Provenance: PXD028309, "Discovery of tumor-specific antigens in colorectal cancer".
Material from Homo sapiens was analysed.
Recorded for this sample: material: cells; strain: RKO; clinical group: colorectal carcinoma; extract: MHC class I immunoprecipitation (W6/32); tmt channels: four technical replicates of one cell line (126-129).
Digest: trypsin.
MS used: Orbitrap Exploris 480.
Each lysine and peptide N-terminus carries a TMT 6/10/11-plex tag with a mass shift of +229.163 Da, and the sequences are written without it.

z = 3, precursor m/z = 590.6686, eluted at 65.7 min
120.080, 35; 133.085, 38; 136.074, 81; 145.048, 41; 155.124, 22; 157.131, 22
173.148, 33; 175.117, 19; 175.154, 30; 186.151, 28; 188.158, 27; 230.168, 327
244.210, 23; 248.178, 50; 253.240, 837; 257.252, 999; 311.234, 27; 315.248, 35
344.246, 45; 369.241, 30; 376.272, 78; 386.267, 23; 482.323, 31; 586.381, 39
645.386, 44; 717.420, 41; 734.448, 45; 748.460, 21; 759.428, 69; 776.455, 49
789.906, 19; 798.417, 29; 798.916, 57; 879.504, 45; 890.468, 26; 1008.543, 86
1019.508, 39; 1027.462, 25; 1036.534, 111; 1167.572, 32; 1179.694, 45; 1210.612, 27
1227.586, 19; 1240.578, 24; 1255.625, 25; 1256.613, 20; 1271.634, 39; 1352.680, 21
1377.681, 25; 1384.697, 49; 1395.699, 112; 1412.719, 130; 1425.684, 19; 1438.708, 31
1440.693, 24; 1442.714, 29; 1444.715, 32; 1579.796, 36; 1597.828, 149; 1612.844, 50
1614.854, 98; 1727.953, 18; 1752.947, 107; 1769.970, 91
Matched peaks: 230.168 is intact tag | 1036.534 is b6 | 1769.970 is parent | 1008.543 is a6 | 136.074 is Imm-Y | 376.272 is y1 | 759.428 is b4-NH3 | 776.455 is b4 | 734.448 is y4 | 645.386 is b3-NH3 | 717.420 is y4-NH3 | 1019.508 is b6-NH3 | 586.381 is y3-NH3 | 1271.634 is y8 | 1167.572 is b7 | 482.323 is b2-NH3 | 890.468 is b5-NH3 | 1377.681 is b9-NH3 | 386.267 is b1 | 748.460 is a4
Sequences that fit: {"RIYNMEMARK": "almost certain"}
Molecular formula: C71[13C]8H134N20[15N]2O19S2 | Theoretical neutral mass: 1768.9846 Da | Precursor mass error: -0.4 ppm | Intensity explained: 27% | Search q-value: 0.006 | From protein: Small ribosomal subunit protein bS21m (MRPS21, P82921) | Protein's organism: Homo sapiens | Neutral mass: 1768.984 Da | Order taken from the database: Y3-N4, M5-E6, A8-R9